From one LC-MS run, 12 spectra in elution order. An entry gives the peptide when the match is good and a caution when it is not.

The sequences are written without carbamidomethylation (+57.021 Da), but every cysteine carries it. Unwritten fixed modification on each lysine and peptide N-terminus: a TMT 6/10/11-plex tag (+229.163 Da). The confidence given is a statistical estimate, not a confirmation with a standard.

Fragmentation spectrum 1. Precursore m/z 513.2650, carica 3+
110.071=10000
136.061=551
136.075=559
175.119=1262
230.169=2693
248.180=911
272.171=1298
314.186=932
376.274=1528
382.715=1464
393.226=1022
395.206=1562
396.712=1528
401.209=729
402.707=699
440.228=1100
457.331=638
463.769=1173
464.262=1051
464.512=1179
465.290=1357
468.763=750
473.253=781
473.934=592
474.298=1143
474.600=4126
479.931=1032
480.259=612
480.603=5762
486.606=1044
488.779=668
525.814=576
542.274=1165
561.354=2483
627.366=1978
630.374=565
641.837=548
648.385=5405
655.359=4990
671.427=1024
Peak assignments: 376.27 -> y(1) +K, 561.35 -> y(3) +GQ, 648.39 -> y(4) +S, 393.23 -> y(5)++ +H, 473.25 -> b(2) +QN[+0.9840], 630.37 -> y(4)-H2O, 542.27 -> b(3)-H3PO4, 655.36 -> b(4)-H3PO4, 396.71 -> b(5)-H3PO4++, 440.23 -> b(6)-H3PO4++, 480.60 -> parent-H3PO4+++, 110.07 -> immonium H, 230.17 -> cleaved tag
Plausible peptides:
* QN[+0.9840]S[+79.9663]IHSGQK (prob. 55%)
* Q[+0.9840]NS[+79.9663]IHSGQK (prob. 35%)

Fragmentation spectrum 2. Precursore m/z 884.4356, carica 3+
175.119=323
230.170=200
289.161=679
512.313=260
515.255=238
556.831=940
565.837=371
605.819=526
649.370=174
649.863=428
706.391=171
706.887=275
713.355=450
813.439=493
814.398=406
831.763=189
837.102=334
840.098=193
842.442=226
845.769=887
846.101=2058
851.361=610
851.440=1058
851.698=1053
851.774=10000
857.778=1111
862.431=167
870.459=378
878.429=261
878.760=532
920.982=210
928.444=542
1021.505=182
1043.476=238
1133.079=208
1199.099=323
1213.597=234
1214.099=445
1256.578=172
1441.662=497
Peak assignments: 175.12 -> y(1) +R, 289.16 -> y(2) +N, 515.26 -> y(4) +PE, 713.36 -> y(6) +PT, 814.40 -> y(7) +T, 928.44 -> y(8) +N, 1043.48 -> y(9) +N[+0.9840], 1256.58 -> y(11) +NV, 1441.66 -> y(13) +AN, 1021.51 -> y(16)++ +KQD, 605.82 -> b(6)++, 862.43 -> b(11)++, 512.31 -> b(3)-H3PO4, 556.83 -> b(6)-H3PO4++, 649.37 -> b(8)-H3PO4++, 706.39 -> b(9)-H3PO4++, 813.44 -> b(11)-H3PO4++, 870.46 -> b(12)-H3PO4++, 920.98 -> b(13)-H3PO4++, 1133.08 -> b(17)-H3PO4++, 851.77 -> parent-H3PO4+++, 878.43 -> parent-H2O+++, 878.76 -> parent-NH3+++, 230.17 -> cleaved tag, 706.89 -> b(9)-H3PO4++ isotope
Plausible peptides:
* RGS[+79.9663]KQDANNVN[+0.9840]NTPTPENR (prob. 90%)

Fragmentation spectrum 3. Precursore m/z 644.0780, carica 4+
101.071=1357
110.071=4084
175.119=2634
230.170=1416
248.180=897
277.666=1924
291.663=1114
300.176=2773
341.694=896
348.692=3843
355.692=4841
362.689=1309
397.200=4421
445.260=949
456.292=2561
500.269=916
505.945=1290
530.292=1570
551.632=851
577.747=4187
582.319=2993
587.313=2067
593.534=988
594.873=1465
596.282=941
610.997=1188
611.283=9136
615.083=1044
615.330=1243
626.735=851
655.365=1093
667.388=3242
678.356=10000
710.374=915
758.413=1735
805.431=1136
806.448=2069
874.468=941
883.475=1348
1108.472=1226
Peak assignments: 175.12 -> y(1) +R, 456.29 -> y(4) +PAL, 667.39 -> y(6) +PN, 445.26 -> b(2) +QS, 582.32 -> b(3) +H, 291.66 -> b(3)++, 710.37 -> b(4) +Q, 355.69 -> b(4)++, 758.41 -> b(11)++, 505.95 -> b(11)+++, 551.63 -> b(12)+++ +H, 883.48 -> y(16)-H3PO4++, 101.07 -> immonium Q, 110.07 -> immonium H, 230.17 -> cleaved tag
Plausible peptides:
* QSHQPLLRPNN[+0.9840]HS[+79.9663]SPNPALR (prob. 40%)
* QSHQPLLRPN[+0.9840]NHS[+79.9663]SPNPALR (prob. 30%)

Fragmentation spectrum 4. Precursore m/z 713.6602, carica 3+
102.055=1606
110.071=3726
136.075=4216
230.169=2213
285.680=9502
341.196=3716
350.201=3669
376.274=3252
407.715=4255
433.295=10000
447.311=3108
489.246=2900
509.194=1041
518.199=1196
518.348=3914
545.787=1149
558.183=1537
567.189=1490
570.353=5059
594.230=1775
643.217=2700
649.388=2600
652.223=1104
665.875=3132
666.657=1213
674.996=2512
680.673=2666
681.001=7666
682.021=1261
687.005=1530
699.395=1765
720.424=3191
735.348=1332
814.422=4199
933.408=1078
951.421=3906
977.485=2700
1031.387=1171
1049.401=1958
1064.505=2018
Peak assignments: 376.27 -> y(1) +K, 433.30 -> y(2) +G, 570.35 -> y(3) +H, 285.68 -> y(3)++, 699.40 -> y(4) +E, 350.20 -> y(4)++, 814.42 -> y(5) +N[+0.9840], 407.72 -> y(5)++, 977.49 -> y(6) +Y, 489.25 -> y(6)++, 545.79 -> y(7)++ +I, 1049.40 -> b(7), 341.20 -> y(4)-H2O++, 735.35 -> b(5)-H3PO4, 951.42 -> b(7)-H3PO4, 1031.39 -> b(7)-H2O, 1064.51 -> b(8)-H3PO4, 681.00 -> parent-H3PO4+++, 102.06 -> immonium E, 110.07 -> immonium H, 136.08 -> immonium Y, 230.17 -> cleaved tag
Plausible peptides:
* GYTS[+79.9663]DSEIYN[+0.9840]EHGK (prob. 90%)

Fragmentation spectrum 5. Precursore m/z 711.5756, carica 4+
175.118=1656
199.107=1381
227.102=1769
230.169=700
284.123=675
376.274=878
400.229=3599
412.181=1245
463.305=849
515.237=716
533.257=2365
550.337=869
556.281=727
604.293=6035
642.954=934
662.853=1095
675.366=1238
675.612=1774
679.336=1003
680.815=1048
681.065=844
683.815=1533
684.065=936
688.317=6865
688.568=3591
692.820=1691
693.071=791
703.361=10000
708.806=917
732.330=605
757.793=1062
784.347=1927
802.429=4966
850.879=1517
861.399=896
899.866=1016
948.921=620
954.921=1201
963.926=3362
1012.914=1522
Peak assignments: 175.12 -> y(1) +R, 400.23 -> y(3) +PQ, 757.79 -> y(13)++, 899.87 -> y(16)++ +GQV, 533.26 -> b(3) +GMD, 604.29 -> b(4) +A, 703.36 -> b(5) +V, 802.43 -> b(6) +V, 556.28 -> y(5)-H3PO4, 515.24 -> y(9)-H3PO4++, 708.81 -> y(13)-H3PO4++, 850.88 -> y(16)-H3PO4++, 675.37 -> a(5), 230.17 -> cleaved tag
Plausible peptides:
* GMDAVVP[+15.9949]EGQVGSQDSDRDSS[+79.9663]PQR picked at isotope +1 (prob. 90%)

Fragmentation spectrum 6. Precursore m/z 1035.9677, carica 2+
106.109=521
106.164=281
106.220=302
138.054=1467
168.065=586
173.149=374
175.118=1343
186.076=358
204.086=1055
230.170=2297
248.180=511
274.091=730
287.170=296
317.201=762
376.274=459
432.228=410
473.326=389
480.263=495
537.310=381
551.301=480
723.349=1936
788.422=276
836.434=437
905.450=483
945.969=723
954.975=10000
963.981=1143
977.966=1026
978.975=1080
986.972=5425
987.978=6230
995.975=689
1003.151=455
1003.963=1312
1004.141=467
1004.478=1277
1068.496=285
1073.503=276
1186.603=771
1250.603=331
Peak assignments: 175.12 -> y(1) +R, 1068.50 -> y(10), 317.20 -> b(1) +S, 480.26 -> b(2) +Y, 551.30 -> b(3) +A, 723.35 -> b(5) +GD, 836.43 -> b(6) +L, 788.42 -> y(8)-CH4SO, 1250.60 -> y(12)-H3PO4, 905.45 -> b(7)-H3PO4, 986.97 -> parent-H3PO4++, 1003.96 -> parent-CH4SO++, 230.17 -> cleaved tag
Plausible peptides:
* SYAGDLS[+79.9663]SEM[+15.9949]SSVASVR (prob. 85%)

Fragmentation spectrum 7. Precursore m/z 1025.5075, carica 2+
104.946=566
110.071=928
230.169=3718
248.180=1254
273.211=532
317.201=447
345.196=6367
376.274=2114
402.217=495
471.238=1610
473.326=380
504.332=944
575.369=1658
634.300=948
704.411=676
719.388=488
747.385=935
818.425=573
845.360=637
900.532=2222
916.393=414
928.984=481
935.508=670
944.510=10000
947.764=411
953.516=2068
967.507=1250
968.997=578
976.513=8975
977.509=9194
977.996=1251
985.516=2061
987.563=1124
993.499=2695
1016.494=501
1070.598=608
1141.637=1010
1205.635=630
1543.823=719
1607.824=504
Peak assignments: 376.27 -> y(1) +K, 504.33 -> y(2) +Q, 575.37 -> y(3) +A, 704.41 -> y(4) +E, 900.53 -> y(6) +PV, 987.56 -> y(7) +S, 1205.64 -> y(9) +AM[+15.9949], 345.20 -> b(1) +N[+0.9840], 402.22 -> b(2) +G, 845.36 -> b(5) +S[+79.9663]YI, 916.39 -> b(6) +A, 1070.60 -> y(8)-CH4SO, 1141.64 -> y(9)-CH4SO, 1607.82 -> y(13)-H3PO4, 471.24 -> b(3)-H3PO4, 634.30 -> b(4)-H3PO4, 747.39 -> b(5)-H3PO4, 818.43 -> b(6)-H3PO4, 317.20 -> a(1), 976.51 -> parent-H3PO4++, 993.50 -> parent-CH4SO++, 1016.49 -> parent-H2O++, 230.17 -> cleaved tag
Plausible peptides:
* N[+0.9840]GS[+79.9663]YIAM[+15.9949]SPVEAQK (prob. 90%)

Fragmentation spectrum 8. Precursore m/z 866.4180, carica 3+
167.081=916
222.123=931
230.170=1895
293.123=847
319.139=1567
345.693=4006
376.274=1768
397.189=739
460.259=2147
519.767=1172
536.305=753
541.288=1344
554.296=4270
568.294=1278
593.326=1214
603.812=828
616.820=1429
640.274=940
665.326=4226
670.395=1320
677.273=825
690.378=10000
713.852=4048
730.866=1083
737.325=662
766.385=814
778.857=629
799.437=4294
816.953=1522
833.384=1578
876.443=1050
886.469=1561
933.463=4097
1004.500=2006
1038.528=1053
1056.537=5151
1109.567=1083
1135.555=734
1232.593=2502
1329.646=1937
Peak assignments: 376.27 -> y(1) +K, 536.31 -> y(2) +C, 593.33 -> y(3) +G, 690.38 -> y(4) +P, 345.69 -> y(4)++, 876.44 -> y(6) +GE, 933.46 -> y(7) +G, 1004.50 -> y(8) +A, 1232.59 -> y(10) +PM, 1329.65 -> y(11) +P, 665.33 -> y(11)++, 460.26 -> b(2) +TE, 670.40 -> b(4) +PI, 799.44 -> b(5) +E, 886.47 -> b(6) +S, 1056.54 -> b(8)-H3PO4, 397.19 -> internal-PPMA, 230.17 -> cleaved tag
Plausible peptides:
* TEPIESTS[+79.9663]P[+15.9949]PPMAGGEPGCK picked at isotope +1 (prob. 75%)
* TEPIESTS[+79.9663]PPPM[+15.9949]AGGEPGCK picked at isotope +1 (prob. 15%)
Localization is not certain.

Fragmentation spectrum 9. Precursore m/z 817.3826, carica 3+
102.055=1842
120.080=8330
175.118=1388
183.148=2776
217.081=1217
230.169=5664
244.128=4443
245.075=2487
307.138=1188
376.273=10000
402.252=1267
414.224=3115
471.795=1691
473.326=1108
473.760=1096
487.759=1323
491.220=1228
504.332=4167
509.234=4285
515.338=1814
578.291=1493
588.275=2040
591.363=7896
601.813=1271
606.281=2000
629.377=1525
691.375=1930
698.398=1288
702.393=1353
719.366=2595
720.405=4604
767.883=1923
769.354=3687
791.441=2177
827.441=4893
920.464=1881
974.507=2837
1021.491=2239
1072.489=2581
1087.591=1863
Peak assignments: 376.27 -> y(1) +K, 504.33 -> y(2) +Q, 591.36 -> y(3) +S, 720.41 -> y(4) +E, 791.44 -> y(5) +A, 1021.49 -> y(7) +DD, 402.25 -> b(2) +AT, 515.34 -> b(3) +I, 629.38 -> b(4) +N, 1072.49 -> b(7) +S[+79.9663]Q[+0.9840]F, 702.39 -> y(4)-H2O, 698.40 -> b(5)-H3PO4, 827.44 -> b(6)-H3PO4, 974.51 -> b(7)-H3PO4, 1087.59 -> b(8)-H3PO4, 217.08 -> internal-ES, 245.08 -> internal-DE, 102.06 -> immonium E, 120.08 -> immonium F, 230.17 -> cleaved tag
Plausible peptides:
* ATINS[+79.9663]Q[+0.9840]FLDEDDAESQK (prob. 90%)

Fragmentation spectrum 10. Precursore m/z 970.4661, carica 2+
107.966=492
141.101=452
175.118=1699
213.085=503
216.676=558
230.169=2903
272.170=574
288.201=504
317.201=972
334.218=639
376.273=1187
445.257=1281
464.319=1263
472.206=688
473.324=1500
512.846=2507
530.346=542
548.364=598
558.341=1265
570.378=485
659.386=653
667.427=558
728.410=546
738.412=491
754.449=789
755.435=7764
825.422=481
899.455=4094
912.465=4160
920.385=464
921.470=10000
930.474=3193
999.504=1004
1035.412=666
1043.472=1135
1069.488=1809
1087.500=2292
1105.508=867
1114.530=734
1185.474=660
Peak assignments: 175.12 -> y(1) +R, 288.20 -> y(2) +L, 755.44 -> y(6), 999.50 -> y(8) +ED, 1114.53 -> y(9) +D, 317.20 -> b(1) +S, 445.26 -> b(2) +Q, 558.34 -> b(3) +L, 659.39 -> b(4) +T, 1185.47 -> b(8), 738.41 -> y(6)-NH3, 728.41 -> b(5)-H3PO4, 1087.50 -> b(8)-H3PO4, 530.35 -> a(3), 921.47 -> parent-H3PO4++, 213.09 -> internal-DP, 230.17 -> cleaved tag
Plausible peptides:
* SQLTS[+79.9663]DEDPLQQ[+0.9840]LR (prob. 50%)
* SQLTS[+79.9663]DEDPLQ[+0.9840]QLR (prob. 35%)

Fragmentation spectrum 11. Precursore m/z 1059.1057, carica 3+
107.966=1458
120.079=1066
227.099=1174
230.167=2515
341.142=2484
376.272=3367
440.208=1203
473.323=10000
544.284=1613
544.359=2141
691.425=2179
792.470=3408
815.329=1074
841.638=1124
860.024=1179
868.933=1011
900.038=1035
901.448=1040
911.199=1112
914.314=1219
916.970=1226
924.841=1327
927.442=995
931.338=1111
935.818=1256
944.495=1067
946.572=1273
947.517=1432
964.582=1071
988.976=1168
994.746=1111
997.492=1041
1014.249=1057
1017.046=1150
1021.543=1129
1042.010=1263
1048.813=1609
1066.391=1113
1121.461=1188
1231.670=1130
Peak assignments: 376.27 -> y(1) +K, 473.32 -> y(2) +P, 544.36 -> y(3) +A, 691.43 -> y(4) +F, 792.47 -> y(5) +T, 1231.67 -> y(9), 341.14 -> internal-PEN, 440.21 -> internal-PENV, 120.08 -> immonium F, 230.17 -> cleaved tag
Plausible peptides:
* N[+0.9840]GS[+79.9663]EES[+79.9663]EEDDDEFAPENVTFAPK (prob. 65%)
* NGS[+79.9663]EES[+79.9663]EEDDDEFAPENVTFAPK picked at isotope +1 (prob. 25%)
Deamidation and a 13C precursor both add about 1 Da.

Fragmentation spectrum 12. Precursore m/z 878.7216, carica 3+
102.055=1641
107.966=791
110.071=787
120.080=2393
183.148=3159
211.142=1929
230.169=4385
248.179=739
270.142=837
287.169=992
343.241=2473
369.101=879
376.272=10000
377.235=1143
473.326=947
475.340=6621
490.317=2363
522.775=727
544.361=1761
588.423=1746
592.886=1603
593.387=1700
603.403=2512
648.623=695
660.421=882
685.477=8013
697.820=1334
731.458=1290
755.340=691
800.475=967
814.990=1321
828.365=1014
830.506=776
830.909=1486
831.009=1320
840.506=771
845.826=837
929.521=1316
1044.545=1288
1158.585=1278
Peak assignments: 376.27 -> y(1) +K, 475.34 -> y(2) +V, 588.42 -> y(3) +L, 685.48 -> y(4) +P, 343.24 -> y(4)++, 377.24 -> b(1) +F, 490.32 -> b(2) +I, 603.40 -> b(3) +L, 660.42 -> b(4) +G, 731.46 -> b(5) +A, 697.82 -> y(10)-H3PO4++, 800.48 -> b(6)-H3PO4, 929.52 -> b(7)-H3PO4, 1044.55 -> b(8)-H3PO4, 1158.59 -> b(9)-H3PO4, 183.15 -> internal-PL-CO, 211.14 -> internal-PL, 102.06 -> immonium E, 120.08 -> immonium F, 230.17 -> cleaved tag
Plausible peptides:
* FILGAS[+79.9663]EDNS[+79.9663]S[+79.9663]DDEPLVK (prob. 98%)

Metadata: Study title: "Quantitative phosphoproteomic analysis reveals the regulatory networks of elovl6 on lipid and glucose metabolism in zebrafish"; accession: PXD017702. In terms of species, the sample is from Danio rerio. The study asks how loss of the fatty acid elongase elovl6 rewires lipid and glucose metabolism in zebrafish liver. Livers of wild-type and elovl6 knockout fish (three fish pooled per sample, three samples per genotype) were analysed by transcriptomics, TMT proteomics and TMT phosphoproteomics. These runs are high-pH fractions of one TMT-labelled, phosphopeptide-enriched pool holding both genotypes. Conditions of this sample: material: liver; extract: IMAC phosphopeptide enrichment; tmt mix: wild type and elovl6 knockout livers. Digest: trypsin. Acquisition: HCD on Q Exactive Plus.